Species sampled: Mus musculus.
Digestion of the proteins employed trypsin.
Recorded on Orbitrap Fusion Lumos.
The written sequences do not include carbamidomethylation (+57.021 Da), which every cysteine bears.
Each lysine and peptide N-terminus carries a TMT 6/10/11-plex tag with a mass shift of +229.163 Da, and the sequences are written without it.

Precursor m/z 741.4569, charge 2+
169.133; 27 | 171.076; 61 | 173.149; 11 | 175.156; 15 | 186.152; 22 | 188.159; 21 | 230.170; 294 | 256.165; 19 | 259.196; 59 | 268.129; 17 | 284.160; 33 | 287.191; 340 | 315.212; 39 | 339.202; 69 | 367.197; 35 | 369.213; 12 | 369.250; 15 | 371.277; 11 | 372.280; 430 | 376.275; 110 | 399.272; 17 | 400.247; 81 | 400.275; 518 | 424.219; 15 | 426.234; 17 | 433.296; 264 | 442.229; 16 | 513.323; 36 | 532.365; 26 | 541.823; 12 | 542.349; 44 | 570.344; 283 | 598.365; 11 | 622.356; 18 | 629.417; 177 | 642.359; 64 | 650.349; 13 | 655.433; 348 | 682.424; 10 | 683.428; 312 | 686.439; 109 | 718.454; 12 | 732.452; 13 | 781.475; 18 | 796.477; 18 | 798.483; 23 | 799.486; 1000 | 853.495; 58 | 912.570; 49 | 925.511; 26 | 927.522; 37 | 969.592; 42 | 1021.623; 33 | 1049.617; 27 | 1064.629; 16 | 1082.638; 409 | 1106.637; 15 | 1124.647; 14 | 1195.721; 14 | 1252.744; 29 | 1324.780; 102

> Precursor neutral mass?
1480.899 Da, which is the difference m/z − 1.00728 multiplied by 2.

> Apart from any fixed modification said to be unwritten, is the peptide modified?
Yes, the peptide is modified: oxidation on P3 and oxidation on P6.

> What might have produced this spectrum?
GLP[+15.9949]GLP[+15.9949]GPVGK
Conf.: 90%
Next best: none

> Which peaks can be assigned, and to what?
171.076 = internal P[+15.9949]G, 230.170 = intact tag, 259.196 = a1, 268.129 = internal P[+15.9949]GP, 284.160 = internal LP[+15.9949]G, 287.191 = b1, 367.197 = internal P[+15.9949]GPV, 372.280 = a2, 376.275 = y1, 400.247 = y6(2+), 400.275 = b2, 424.219 = internal P[+15.9949]GPVG, 433.296 = y2, 513.323 = b3, 532.365 = y3, 541.823 = y9(2+), 542.349 = a4, 570.344 = b4, 598.365 = y10(2+), 629.417 = y4, 655.433 = a5, 683.428 = b5, 686.439 = y5, 732.452 = parent-18(2+), 796.477 = b6, 799.486 = y6, 853.495 = b7, 912.570 = y7, 969.592 = y8, 1021.623 = a9, 1049.617 = b9, 1082.638 = y9, 1106.637 = b10, 1195.721 = y10

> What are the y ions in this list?
y1, y2, y3, y4, y5, y6, y7, y8, y9 and y10.

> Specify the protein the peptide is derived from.
Collagen alpha-3(IV) chain (Col4a3, Q9QZS0), residues 670 to 680.

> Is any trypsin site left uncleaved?
None were missed.

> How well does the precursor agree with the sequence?
The calculated value is m/z 741.4582, and the resulting error is -1.8 ppm.